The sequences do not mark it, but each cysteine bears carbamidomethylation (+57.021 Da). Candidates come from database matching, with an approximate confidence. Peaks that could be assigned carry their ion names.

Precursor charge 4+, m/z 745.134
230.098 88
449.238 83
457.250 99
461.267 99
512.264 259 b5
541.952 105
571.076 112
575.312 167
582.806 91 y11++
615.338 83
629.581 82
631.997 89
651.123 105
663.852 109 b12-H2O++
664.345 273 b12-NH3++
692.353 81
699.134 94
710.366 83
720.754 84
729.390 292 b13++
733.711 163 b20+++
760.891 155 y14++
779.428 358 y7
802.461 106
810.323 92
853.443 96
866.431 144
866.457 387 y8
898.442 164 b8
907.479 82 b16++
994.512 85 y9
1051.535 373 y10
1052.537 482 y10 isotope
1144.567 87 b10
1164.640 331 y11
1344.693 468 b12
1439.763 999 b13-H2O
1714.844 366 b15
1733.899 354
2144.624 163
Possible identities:
* GFHGIKEEVFLSIPCVLGQSGITDFVK (confidence 90%)
PTMs: only the fixed ones | Matched intensity: 70% | Backbone bonds with an ion: 11 of 26 | From protein: L-lactate dehydrogenase C chain (Ldhc, P00342) | Species: Mus musculus | Precursor neutral mass: 2976.507 Da

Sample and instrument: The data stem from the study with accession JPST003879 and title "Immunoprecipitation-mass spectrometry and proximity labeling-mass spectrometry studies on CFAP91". The sample is from Mus musculus. Sample details: method: nanoLC-MS/MS, timsTOF Pro. The digest was prepared with trypsin.